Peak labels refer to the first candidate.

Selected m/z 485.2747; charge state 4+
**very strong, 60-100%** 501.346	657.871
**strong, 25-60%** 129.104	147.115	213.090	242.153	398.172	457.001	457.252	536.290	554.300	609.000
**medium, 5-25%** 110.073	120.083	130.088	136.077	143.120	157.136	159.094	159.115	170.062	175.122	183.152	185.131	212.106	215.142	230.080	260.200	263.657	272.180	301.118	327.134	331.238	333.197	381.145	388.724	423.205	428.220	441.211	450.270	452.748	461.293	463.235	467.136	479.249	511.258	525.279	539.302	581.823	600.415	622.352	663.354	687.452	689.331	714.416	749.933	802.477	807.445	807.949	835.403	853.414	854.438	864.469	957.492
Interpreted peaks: 147.115: y1 +K; 333.197: y2 +W; 461.293: y3 +K; 663.354: y5 +SD; 388.724: y6^2 +L; 622.352: y10^2; 657.871: y11^2 +A; 714.416: y12^2 +I; 749.933: y13^2 +A; 807.445: y14^2 +D; 864.469: y15^2 +N; 609.000: y16^3 +P; 457.001: y16^4; 511.258: b5; 581.823: b11^2; 129.104: y1-H2O; 130.088: y1-NH3; 183.152: a2; 301.118: int. NDA; 327.134: int. PND; 398.172: int. PNDA; 159.094: immonium W; 457.252: y16^4 isotope; 807.949: y14^2 isotope
Top hit: IPNDAIAVRPDLSDKWK, very strong, 99%
Mods: none
Formula: C87H140N24O26
Monoisotopic mass: 1937.0371 Da
Share of listed intensity explained: 45%
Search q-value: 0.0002
Protein's organism: Carnobacterium maltaromaticum
Neutral mass: 1937.070 Da
Apparently also in the isolation window: TTHTIPDSVGIALK [z=3] - 260.200: y2; 331.238: y3; 501.346: y5; 554.300: b5; 600.415: y6; 687.452: y7; 802.477: y8; 853.414: b8

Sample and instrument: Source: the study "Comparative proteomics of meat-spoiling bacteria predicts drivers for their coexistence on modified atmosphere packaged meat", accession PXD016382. The enzyme used for digestion was trypsin. Note that the data were acquired on Q Exactive HF-X with HCD fragmentation.